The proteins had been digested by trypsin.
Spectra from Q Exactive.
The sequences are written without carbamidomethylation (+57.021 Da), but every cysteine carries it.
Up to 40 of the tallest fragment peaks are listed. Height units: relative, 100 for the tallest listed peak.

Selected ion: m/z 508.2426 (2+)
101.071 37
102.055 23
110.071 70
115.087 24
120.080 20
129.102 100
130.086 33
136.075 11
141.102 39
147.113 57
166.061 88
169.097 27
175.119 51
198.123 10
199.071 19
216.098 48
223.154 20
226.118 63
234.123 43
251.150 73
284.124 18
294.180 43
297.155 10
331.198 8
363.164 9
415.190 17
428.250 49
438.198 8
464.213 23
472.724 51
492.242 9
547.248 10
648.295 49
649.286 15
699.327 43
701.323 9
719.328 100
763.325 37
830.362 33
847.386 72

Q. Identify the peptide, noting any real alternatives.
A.
1) APQATEQDR, probability 99%

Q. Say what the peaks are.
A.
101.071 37 immonium Q
102.055 23 immonium E
110.071 70 none
115.087 24 none
120.080 20 none
129.102 100 none
130.086 33 none
136.075 11 none
141.102 39 a2
147.113 57 none
166.061 88 none
169.097 27 b2
175.119 51 y1
198.123 10 none
199.071 19 none
216.098 48 none
223.154 20 none
226.118 63 none
234.123 43 none
251.150 73 none
284.124 18 none
294.180 43 none
297.155 10 b3
331.198 8 none
363.164 9 none
415.190 17 y7-H2O 2+
428.250 49 none
438.198 8 none
464.213 23 y8-NH3 2+
472.724 51 y8 2+
492.242 9 none
547.248 10 y4
648.295 49 y5
649.286 15 none
699.327 43 none
701.323 9 y6-H2O
719.328 100 y6
763.325 37 none
830.362 33 y7-NH3
847.386 72 y7